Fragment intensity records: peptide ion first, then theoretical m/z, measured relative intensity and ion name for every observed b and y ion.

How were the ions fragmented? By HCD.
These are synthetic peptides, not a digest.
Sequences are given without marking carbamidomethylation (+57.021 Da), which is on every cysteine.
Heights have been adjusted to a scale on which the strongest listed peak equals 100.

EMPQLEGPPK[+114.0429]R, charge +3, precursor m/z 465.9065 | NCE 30
1) (175.119,18) = y(1)
2) (257.658,4) = y(3)^2
3) (261.090,10) = b(2)
4) (306.185,37) = y(4)^2
5) (334.696,19) = y(5)^2
6) (399.217,2) = y(6)^2
7) (417.257,7) = y(2)
8) (455.759,4) = y(7)^2
9) (486.202,4) = b(4)
10) (514.310,100) = y(3)
11) (519.788,6) = y(8)^2
12) (568.315,99) = y(9)^2
13) (599.286,5) = b(5)
14) (611.362,49) = y(4)
15) (668.384,93) = y(5)
16) (797.426,54) = y(6)
17) (910.510,76) = y(7)
18) (1038.569,8) = y(8)

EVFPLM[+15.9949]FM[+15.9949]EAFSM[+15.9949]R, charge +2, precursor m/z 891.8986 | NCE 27
1) (175.119,1) = y(1)
2) (229.118,14) = b(2)
3) (322.154,1) = y(2)
4) (376.187,2) = b(3)
5) (409.186,6) = y(3)
6) (556.255,5) = y(4)
7) (599.240,4) = y(9)^2
8) (627.292,4) = y(5)
9) (655.783,2) = y(10)^2
10) (704.309,100) = y(11)^2
11) (733.359,1) = b(6)
12) (756.334,4) = y(6)
13) (777.843,42) = y(12)^2
14) (903.370,5) = y(7)
15) (1050.438,10) = y(8)
16) (1197.474,7) = y(9)
17) (1310.558,2) = y(10)
18) (1407.611,14) = y(11)
19) (1554.679,1) = y(12)

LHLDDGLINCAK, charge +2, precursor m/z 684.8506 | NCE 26
1) (147.113,4) = y(1)
2) (218.150,3) = y(2)
3) (251.150,100) = b(2)
4) (364.234,30) = b(3)
5) (378.181,5) = y(3)
6) (479.261,7) = b(4)
7) (492.223,15) = y(4)
8) (576.279,2) = b(10)^2
9) (594.288,11) = b(5)
10) (605.308,9) = y(5)
11) (628.309,83) = y(11)^2
12) (651.310,3) = b(6)
13) (718.392,2) = y(6)
14) (764.394,8) = b(7)
15) (775.413,17) = y(7)
16) (877.478,8) = b(8)
17) (890.440,13) = y(8)
18) (991.521,3) = b(9)
19) (1005.467,41) = y(9)
20) (1118.551,95) = y(10)
21) (1151.551,2) = b(10)
22) (1222.589,3) = b(11)